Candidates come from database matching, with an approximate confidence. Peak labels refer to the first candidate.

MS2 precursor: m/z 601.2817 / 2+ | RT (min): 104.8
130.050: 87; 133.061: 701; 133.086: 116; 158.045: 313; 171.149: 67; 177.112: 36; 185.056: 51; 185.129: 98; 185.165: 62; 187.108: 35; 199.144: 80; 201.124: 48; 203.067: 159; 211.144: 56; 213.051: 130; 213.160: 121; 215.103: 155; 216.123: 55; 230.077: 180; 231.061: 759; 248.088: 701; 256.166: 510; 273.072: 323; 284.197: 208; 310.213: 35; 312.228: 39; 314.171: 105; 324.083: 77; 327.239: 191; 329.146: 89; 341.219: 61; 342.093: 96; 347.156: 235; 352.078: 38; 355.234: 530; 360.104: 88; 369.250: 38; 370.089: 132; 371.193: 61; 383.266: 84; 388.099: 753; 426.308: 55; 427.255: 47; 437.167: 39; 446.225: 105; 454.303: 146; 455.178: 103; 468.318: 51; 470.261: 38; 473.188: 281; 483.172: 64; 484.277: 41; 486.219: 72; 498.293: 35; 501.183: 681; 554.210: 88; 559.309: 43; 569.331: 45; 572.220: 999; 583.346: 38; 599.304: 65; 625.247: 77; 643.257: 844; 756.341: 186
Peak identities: y5 = 559.309 | b5 = 572.220 | b6 +A = 643.257 | b5-18 = 554.210 | b6-18 = 625.247
Ranked matches: {"DPAQC[Carbamidomethyl]AAIAER": 0.40}

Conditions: The sample was obtained from Mus musculus. Recorded for this sample: strain: Min6; material: pancreatic beta cell line cells; treatment: anti-Flag pull-down; extract: Flag immunoprecipitation eluate. Enzymatic digestion was performed using trypsin. For these measurements the instrument was Orbitrap Fusion Lumos and fragmentation was done by HCD.